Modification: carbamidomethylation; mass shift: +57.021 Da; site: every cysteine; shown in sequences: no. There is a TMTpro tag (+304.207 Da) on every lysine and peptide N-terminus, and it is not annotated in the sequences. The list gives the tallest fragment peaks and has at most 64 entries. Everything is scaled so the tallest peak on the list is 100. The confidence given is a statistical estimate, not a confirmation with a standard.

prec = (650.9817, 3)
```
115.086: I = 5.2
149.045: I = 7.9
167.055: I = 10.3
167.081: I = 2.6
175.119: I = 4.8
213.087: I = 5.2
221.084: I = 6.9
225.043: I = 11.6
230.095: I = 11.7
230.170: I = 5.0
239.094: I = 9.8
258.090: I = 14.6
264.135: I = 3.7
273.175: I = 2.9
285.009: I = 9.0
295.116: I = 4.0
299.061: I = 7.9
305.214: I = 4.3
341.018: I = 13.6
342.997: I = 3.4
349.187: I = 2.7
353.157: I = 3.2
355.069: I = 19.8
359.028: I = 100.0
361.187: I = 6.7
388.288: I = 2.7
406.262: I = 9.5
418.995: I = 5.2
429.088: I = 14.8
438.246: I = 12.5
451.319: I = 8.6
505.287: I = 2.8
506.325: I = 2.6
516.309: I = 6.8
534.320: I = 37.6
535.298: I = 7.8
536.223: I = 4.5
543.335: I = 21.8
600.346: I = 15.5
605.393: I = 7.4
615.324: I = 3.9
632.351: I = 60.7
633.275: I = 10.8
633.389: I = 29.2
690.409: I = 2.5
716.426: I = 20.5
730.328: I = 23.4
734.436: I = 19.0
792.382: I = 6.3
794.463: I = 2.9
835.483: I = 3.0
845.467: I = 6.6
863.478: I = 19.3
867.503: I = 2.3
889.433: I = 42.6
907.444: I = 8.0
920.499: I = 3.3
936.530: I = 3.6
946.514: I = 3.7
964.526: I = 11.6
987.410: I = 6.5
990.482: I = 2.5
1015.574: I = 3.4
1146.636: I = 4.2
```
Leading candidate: TQVTETPCPPPS(+79.97)PR
Probability: 99%
Calculated monoisotopic mass: 1949.9243 Da
Mass error: -0.5 ppm
Matched intensity: 53%
Backbone bonds with an ion: 10 of 13
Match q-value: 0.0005
Assigned peaks: y1 (175.119); y4 (536.223); y5 (633.275); y6 (730.328); y8 (987.410); b1 (406.262); b2 (534.320); b3 (633.389); b4 (734.436); b5 (863.478); b6 (964.526); y4-H3PO4 (438.246); y5-H3PO4 (535.298); y6-H3PO4 (632.351); y7-H3PO4 (792.382); y8-H3PO4 (889.433); y9-H3PO4 (990.482); b2-H2O (516.309); b4-H2O (716.426); b5-H2O (845.467); b6-H2O (946.514); a2 (506.325); a3 (605.393); a5 (835.483); a6 (936.530); internal PC-CO (230.095); internal PC (258.090); cleaved tag (305.214)

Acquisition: Sampled organism(s): Mus musculus. Experimental condition: material: chondrocytes; extract: phosphopeptide enriched (Fe-NTA); fraction: 12. Proteins were subjected to digestion with trypsin. Instrument: Orbitrap Fusion Lumos.